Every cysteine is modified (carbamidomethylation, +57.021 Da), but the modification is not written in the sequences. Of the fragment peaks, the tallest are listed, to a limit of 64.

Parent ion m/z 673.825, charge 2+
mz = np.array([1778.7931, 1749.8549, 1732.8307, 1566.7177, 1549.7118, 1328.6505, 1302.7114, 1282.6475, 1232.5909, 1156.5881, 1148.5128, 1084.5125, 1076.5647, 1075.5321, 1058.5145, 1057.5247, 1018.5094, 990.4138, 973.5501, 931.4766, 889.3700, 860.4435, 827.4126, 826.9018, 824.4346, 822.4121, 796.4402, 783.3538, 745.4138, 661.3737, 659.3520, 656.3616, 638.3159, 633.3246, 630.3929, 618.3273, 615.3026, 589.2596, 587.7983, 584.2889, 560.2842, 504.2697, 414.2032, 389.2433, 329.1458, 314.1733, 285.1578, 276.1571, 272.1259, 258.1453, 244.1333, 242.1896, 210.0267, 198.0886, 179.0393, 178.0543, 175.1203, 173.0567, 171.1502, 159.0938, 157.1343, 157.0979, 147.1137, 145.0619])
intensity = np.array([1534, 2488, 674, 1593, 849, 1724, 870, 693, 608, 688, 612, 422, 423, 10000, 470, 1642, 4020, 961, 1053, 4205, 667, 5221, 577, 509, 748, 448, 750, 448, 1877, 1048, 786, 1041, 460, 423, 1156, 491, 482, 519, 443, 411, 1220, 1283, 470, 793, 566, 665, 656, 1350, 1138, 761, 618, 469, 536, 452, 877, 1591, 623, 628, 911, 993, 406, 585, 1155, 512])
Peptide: GDVGSADIQDLEK
Confidence: secure, 99%
Formula: C55H91N15O24 | Theoretical neutral mass: 1345.6361 Da | Intensity explained: 52% | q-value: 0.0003 | Taxon: Homo sapiens | Order taken from the database: G1-D2, I8-Q9
Interpreted peaks: 145.0619 a2, 147.1137 y1, 157.0979 VG internal, 173.0567 b2, 244.1333 a3, 258.1453 y2-18, 272.1259 b3, 276.1571 y2, 329.1458 b4, 389.2433 y3, 504.2697 y4, 615.3026 y5-17, 745.4138 y6, 860.4435 y7, 931.4766 y8, 1018.5094 y9, 1057.5247 y10-18, 1058.5145 y10-17, 1075.5321 y10, 1156.5881 y11-18

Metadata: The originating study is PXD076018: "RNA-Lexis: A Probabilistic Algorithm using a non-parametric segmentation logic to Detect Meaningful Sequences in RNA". The sample under study is from Homo sapiens. Digestion enzyme: trypsin. Instrument for these spectra: Orbitrap Exploris 480. Note that fragments of known charge are reported as if singly charged.